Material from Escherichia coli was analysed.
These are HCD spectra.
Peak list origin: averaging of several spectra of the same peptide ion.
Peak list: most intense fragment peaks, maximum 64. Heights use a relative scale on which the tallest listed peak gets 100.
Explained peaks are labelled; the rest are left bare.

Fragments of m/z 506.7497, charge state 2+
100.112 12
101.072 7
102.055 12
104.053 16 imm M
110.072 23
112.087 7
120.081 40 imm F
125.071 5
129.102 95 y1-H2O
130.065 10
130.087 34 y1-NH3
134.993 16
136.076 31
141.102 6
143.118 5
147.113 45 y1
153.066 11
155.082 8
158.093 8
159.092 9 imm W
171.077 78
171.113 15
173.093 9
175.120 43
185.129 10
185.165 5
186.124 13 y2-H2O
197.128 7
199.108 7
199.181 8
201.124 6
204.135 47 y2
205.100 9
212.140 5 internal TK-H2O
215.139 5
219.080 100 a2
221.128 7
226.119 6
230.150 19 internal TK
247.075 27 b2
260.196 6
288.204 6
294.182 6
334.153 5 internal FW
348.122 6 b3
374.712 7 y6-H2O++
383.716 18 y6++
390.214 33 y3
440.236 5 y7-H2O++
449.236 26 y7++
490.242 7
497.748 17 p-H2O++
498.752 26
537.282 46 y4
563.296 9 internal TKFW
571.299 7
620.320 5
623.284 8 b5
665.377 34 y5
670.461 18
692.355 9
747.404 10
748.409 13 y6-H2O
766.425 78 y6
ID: DMTKFWGK
Estimated probability: 0.99
PTMs: none
Elemental formula: C47H69N11O12S
Calculated mass: 1011.4848 Da
Protein match: Cytochrome bd-I ubiquinol oxidase subunit 1 (cydA, P0ABJ9)
Residues: 50-57
Residues whose order the peaks leave open: none